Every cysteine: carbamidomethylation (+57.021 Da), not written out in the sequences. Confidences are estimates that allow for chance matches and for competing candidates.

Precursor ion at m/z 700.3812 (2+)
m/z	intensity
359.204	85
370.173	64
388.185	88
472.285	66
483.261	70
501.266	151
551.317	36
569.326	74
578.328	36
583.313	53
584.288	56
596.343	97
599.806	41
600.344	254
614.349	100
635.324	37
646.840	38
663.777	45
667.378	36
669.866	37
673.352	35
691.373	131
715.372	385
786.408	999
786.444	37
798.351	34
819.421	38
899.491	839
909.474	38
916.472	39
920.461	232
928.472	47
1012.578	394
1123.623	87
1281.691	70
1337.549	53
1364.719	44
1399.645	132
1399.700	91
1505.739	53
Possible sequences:
  TGTQLLADQLPSR: confident, 99%
Chemical formula: C59H102N18O21
Error: +0.8 ppm
Bonds covered: 7 of 12
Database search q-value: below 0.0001
Precursor neutral mass: 1398.748 Da
Residues whose order the peaks leave open: T1-Q4, P11-R13
Fragment assignments: 359.204 = y3 +PSR; 472.285 = y4 +L; 600.344 = y5 +Q; 715.372 = y6 +D; 786.408 = y7 +A; 899.491 = y8 +L; 1012.578 = y9 +L; 388.185 = b4; 501.266 = b5 +L; 614.349 = b6 +L; 928.472 = b9 +ADQ; 583.313 = y5-NH3; 370.173 = b4-H2O; 596.343 = b6-H2O; 667.378 = b7-H2O; 691.373 = precursor-H2O^2+

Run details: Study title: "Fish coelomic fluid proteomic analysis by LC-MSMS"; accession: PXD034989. For digestion, trypsin was used. Instrument: timsTOF Pro.